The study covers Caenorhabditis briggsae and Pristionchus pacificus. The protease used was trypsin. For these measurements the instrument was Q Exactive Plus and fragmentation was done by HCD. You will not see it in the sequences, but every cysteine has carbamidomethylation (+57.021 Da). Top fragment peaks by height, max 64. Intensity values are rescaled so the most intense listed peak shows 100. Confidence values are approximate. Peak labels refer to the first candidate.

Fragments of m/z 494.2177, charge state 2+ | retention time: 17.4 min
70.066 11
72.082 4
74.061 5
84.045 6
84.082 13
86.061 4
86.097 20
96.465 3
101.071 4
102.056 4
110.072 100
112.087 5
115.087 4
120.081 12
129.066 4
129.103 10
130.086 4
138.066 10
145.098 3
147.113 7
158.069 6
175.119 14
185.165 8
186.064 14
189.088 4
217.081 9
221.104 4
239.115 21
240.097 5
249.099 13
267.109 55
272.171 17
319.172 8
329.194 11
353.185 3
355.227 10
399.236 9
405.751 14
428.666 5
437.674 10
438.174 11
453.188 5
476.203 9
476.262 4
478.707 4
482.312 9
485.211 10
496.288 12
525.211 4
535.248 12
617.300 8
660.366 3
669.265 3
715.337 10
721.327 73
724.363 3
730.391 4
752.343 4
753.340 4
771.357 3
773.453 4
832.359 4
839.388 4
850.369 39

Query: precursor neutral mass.
The m/z less the proton mass (1.00728), all multiplied by 2, is 986.421 Da.

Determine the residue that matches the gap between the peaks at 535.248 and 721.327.
Taking the difference yields 186.079, in agreement with tryptophan (W), residue mass 186.079.

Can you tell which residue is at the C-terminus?
The residue is arginine (R).

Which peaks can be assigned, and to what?
175.119: y1 +R, 319.172: y3 +SG, 535.248: y5 +SE, 721.327: y6 +W, 850.369: y7 +E, 267.109: b2 +HE, 453.188: b3 +W, 669.265: b5 +SE, 832.359: y7-18, 249.099: b2-18, 239.115: a2, 485.211: parent-18(2+), 189.088: internal SE-28, 217.081: internal SE, 84.045: immonium E-18, 102.056: immonium E, 110.072: immonium H, 112.087: immonium R-17

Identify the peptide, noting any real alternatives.
HEWSESGR, near certain, 98%

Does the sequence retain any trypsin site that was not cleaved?
Zero.

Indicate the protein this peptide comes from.
Pat-12 (WBGene00107396, A0A2A6C955, Pristionchus pacificus), residues 1432 to 1439.